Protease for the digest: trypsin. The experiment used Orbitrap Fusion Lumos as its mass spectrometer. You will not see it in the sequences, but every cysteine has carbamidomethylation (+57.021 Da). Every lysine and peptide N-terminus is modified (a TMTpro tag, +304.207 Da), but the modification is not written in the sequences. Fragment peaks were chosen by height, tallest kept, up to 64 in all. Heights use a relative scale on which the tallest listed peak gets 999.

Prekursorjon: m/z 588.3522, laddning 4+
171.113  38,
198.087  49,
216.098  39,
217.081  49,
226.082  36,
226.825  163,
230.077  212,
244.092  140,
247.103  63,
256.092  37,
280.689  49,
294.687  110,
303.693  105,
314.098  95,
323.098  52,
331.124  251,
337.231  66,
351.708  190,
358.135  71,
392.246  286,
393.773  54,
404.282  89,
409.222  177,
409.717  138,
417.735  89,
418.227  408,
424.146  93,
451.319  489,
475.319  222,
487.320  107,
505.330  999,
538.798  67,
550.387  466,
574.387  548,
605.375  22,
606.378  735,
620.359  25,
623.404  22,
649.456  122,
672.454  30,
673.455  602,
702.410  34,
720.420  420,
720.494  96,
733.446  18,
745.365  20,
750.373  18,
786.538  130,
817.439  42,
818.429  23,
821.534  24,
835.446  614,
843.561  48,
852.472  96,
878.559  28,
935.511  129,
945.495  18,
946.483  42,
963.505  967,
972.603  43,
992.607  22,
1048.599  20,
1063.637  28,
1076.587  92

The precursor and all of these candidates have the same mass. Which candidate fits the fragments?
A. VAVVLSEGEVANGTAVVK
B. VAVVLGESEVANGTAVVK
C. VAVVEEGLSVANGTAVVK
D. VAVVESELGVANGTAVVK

Candidate B. Totals of matched b and y ions: 13 for A, 15 for B, 12 for C and 12 for D.

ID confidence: firm, 99%
Annotated peaks: 404.282 (b1), 451.319 (y1), 475.319 (b2), 550.387 (y2), 574.387 (b3), 649.456 (y3), 673.455 (b4), 720.494 (y4), 786.538 (b5), 821.534 (y5), 843.561 (b6), 878.559 (y6), 972.603 (b7), 992.607 (y7), 1063.637 (y8)